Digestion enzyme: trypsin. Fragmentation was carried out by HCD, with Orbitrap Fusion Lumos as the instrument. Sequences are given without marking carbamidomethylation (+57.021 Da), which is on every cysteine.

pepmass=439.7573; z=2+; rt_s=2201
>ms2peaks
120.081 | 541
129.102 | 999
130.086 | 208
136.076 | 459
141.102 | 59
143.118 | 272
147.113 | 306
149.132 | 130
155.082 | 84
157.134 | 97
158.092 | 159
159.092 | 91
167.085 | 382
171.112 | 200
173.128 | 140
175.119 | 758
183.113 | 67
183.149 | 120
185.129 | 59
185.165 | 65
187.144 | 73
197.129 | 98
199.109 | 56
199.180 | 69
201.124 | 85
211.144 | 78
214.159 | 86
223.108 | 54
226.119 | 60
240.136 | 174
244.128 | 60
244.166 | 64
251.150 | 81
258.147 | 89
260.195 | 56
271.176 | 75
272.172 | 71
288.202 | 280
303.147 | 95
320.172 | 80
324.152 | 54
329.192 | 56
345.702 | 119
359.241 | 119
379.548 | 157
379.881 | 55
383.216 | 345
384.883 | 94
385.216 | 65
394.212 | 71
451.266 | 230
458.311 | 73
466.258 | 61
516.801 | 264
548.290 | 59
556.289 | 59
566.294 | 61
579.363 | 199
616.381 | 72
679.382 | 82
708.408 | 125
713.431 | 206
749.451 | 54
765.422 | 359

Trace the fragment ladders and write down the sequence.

The precursor at m/z 439.7573, charge 2+, has a neutral mass of 877.500 Da.

y ladder, starting at 19.018 for water plus a proton, read from the C-terminus:
y1 175.119: +156.101 = R
y2 288.202: +113.083 = L/I
y3 451.266: +163.064 = Y
y4 566.294: +115.028 = D
y5 679.382: +113.088 = L/I
Going from the last y ion to the whole peptide (MH+): 199.13 = a gap that fits A + K (order open)

That gives (199.13 Da)LDYLR; these steps do not settle the rest. Read L as L or I.

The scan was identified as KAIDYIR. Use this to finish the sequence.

199.13: KA, 199.132 by calculation
Its calculated mass is 877.502 Da, and the precursor gives 877.500.

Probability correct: 98%
Matched peaks: {"immonium Y": 136.076, "y1-17": 158.092, "y1": 175.119, "b2-17": 183.113, "y2-17": 271.176, "y2": 288.202, "y3": 451.266, "y4": 566.294, "y5": 679.382}